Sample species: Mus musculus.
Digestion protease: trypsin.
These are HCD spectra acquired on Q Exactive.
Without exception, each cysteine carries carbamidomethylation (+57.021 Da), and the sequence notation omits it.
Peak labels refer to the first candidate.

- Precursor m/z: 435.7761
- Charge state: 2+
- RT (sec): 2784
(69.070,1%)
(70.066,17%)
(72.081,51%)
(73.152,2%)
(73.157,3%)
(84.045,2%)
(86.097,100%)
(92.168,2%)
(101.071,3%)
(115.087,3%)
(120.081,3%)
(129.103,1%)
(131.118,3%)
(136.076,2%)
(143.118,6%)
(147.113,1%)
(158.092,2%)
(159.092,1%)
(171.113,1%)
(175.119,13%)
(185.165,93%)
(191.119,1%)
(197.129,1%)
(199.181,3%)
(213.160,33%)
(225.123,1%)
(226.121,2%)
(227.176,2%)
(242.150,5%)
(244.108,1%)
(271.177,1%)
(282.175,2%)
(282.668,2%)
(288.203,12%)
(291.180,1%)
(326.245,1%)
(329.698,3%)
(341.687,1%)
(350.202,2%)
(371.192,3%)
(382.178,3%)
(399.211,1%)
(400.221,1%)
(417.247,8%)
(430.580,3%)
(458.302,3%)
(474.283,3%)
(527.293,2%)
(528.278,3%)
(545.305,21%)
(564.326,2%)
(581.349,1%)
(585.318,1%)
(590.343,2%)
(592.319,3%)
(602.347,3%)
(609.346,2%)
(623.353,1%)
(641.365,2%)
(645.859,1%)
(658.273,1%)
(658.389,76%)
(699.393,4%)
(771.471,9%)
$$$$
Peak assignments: 175.119 y1 | 288.203 y2 | 417.247 y3 | 545.305 y4 | 658.389 y5 | 329.698 y5^2 | 771.471 y6 | 213.160 b2 | 326.245 b3 | 158.092 y1-NH3 | 271.177 y2-NH3 | 400.221 y3-NH3 | 527.293 y4-H2O | 528.278 y4-NH3 | 641.365 y5-NH3 | 185.165 a2 | 199.181 internal IL-CO | 227.176 internal IL | 242.150 internal LQ | 371.192 internal LQE | 72.081 imm. V | 84.045 imm. E-H2O | 86.097 imm. L/I | 101.071 imm. Q
Possible identities:
1) VILQELR, probability 99%
Mods: none | Formula: C39H71N11O11 | Error: +4.8 ppm | Intensity explained: 82% | Backbone bonds with an ion: 6 of 6 | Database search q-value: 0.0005